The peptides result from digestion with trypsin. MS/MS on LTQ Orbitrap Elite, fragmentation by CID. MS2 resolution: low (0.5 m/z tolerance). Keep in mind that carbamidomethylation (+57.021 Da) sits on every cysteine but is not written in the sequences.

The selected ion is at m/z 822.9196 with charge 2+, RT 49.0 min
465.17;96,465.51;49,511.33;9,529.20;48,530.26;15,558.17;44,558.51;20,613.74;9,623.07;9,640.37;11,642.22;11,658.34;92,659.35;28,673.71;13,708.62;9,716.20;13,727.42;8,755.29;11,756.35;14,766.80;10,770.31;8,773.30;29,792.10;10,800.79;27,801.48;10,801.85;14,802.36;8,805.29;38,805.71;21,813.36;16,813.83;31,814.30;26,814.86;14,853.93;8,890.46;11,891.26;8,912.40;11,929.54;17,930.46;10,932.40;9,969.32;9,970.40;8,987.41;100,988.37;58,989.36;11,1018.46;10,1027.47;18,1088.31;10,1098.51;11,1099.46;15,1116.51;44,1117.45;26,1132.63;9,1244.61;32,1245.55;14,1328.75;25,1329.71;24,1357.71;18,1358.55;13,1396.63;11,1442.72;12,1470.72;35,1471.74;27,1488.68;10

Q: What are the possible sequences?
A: LWTEADRDEQLIR
Chance of being right: 99%

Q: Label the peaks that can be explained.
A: 465.17 y7 2+, 511.33 y4-H2O, 529.20 y4, 530.26 b4, 558.17 y9 2+, 623.07 y10 2+ or b10 2+, 640.37 y5-H2O, 658.34 y5, 659.35 y5 M+1, 716.20 b6, 756.35 y6-NH3, 773.30 y6, 813.83 precursor-H2O 2+, 929.54 y7, 930.46 y7 M+1, 987.41 b8, 988.37 b8 M+1, 1027.47 y8-NH3, 1098.51 b9-H2O or y9-NH3, 1099.46 b9-NH3, 1116.51 b9, 1117.45 b9 M+1, 1244.61 y10, 1245.55 y10 M+1, 1357.71 b11, 1358.55 b11 M+1, 1442.72 a12, 1470.72 b12, 1471.74 b12 M+1